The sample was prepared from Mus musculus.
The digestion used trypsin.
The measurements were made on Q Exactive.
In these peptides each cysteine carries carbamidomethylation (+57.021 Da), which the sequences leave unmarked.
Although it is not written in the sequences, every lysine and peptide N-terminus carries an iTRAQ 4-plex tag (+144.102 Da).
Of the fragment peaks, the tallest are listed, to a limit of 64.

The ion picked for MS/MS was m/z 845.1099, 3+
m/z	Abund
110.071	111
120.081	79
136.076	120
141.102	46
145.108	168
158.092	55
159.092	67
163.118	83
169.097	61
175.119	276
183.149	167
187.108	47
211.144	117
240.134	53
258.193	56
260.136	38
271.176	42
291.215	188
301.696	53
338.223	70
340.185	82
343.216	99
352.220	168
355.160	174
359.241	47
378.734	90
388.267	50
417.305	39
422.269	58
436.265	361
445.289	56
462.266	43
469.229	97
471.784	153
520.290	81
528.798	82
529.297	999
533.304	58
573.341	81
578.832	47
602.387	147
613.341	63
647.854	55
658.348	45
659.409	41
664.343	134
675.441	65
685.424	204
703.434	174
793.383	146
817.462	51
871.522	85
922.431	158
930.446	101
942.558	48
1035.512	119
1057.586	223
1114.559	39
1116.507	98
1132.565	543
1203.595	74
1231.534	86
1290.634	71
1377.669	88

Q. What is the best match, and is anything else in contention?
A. KANTPAADVSSAPLEEMASSLR
Probability: 0.99

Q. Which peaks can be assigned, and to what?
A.
| m/z | ion |
|---|---|
| 141.102 | internal-PA-CO |
| 145.108 | whole tag |
| 158.092 | y1-NH3 |
| 169.097 | internal-PA |
| 175.119 | y1 |
| 183.149 | internal-PL-CO |
| 187.108 | internal-VS |
| 211.144 | internal-PL |
| 240.134 | internal-PAA |
| 271.176 | y2-NH3 |
| 301.696 | b3^2 |
| 340.185 | internal-PLE |
| 343.216 | b4-H2O^2 |
| 352.220 | b4^2 |
| 355.160 | internal-PAAD |
| 417.305 | b1 |
| 436.265 | b6^2 |
| 462.266 | y4 |
| 469.229 | internal-PLEE |
| 471.784 | b7^2 |
| 520.290 | b8-H2O^2 |
| 529.297 | b8^2 |
| 533.304 | y5 |
| 578.832 | b9^2 |
| 602.387 | b3 |
| 613.341 | b10-H2O^2 |
| 664.343 | y6 |
| 675.441 | a4 |
| 685.424 | b4-H2O |
| 703.434 | b4 |
| 793.383 | y7 |
| 871.522 | b6 |
| 922.431 | y8 |
| 942.558 | b7 |
| 1035.512 | y9 |
| 1057.586 | b8 |
| 1114.559 | y10-H2O |
| 1132.565 | y10 |
| 1203.595 | y11 |
| 1290.634 | y12 |
| 1377.669 | y13 |

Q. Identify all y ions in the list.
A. y1, y4, y5, y6, y7, y8, y9, y10, y11, y12 and y13.

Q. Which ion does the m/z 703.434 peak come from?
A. The peak at m/z 703.434 is the ion b4, which here means the first 4 residues (KANT), charge 1+.